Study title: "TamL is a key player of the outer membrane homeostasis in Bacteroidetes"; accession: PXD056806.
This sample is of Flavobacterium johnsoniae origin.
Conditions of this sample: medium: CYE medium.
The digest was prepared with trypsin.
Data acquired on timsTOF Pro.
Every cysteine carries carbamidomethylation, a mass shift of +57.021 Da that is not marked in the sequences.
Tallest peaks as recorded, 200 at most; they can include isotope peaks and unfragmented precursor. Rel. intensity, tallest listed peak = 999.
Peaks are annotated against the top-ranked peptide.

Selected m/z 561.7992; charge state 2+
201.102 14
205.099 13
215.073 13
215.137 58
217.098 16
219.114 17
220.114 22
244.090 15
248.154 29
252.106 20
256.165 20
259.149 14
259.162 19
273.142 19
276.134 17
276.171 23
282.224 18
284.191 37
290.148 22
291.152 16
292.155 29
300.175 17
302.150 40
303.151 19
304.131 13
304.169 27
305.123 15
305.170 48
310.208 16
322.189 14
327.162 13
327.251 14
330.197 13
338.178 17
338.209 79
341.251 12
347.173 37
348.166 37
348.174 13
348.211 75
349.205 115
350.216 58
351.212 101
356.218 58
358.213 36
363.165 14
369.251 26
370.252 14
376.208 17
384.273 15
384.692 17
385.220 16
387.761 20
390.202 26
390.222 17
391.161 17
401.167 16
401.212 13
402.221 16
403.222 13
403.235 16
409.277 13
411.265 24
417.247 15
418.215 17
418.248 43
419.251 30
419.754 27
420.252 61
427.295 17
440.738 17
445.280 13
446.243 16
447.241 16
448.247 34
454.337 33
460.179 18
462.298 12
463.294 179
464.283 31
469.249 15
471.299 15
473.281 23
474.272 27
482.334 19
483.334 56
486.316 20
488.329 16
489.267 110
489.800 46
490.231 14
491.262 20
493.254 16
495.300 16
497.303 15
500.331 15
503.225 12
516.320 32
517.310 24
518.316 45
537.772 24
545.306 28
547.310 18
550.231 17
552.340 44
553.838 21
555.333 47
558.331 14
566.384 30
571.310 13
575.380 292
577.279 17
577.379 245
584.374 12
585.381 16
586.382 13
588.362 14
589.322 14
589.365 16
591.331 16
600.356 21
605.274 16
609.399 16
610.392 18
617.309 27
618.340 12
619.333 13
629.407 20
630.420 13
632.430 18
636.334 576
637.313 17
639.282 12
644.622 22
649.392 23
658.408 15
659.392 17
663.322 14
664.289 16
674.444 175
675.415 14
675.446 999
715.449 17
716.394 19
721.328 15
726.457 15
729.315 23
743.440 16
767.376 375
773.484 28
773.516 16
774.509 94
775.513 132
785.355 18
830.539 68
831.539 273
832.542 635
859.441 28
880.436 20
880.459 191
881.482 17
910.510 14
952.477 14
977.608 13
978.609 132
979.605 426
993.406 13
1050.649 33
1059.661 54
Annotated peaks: 390.202 -> y4 | 489.267 -> y5 +V | 636.334 -> y6 +F | 767.376 -> y7 +M | 880.459 -> y8 +L | 440.738 -> y8^2+ | 356.218 -> b3 +ELL | 338.209 -> b3-18 | 469.249 -> b4-18 | 215.137 -> a2
Candidate: ELLMFVDGAK
Probability correct: 99%
Modifications: none
Elemental formula: C51H83N11O15S
Theoretical neutral mass: 1121.5791 Da
Explained intensity: 18%
Bond coverage: 5 of 9
Residues the ladder does not order: E1-L2, D7-K10
Probably co-isolated: AAFGVVLITTK/2 at m/z 560.34, with 290.148 -> b3 | 347.173 -> b4 | 446.243 -> b5 | 545.306 -> b6 | 575.380 -> y5 | 674.444 -> y6 | 773.516 -> y7 | 830.539 -> y8 | 977.608 -> y9